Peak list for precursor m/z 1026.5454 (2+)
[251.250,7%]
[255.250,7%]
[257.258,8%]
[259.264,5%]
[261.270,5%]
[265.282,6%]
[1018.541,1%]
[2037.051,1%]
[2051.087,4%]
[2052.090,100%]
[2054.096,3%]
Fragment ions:
p 2052.090
Candidate: (+304.21)-ESLTQAVGLSTQAEGTR
How sure: toss-up

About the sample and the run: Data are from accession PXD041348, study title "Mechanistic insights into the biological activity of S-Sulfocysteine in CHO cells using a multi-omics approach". The origin of the sample is Cricetulus griseus. Experimental condition: run type: fraction series; strain: CHO-K1 GS; material: cells; extract: tryptic peptides, high pH reversed-phase fraction; fraction: fraction 2. The digesting enzyme was trypsin. Acquisition was done on timsTOF Pro.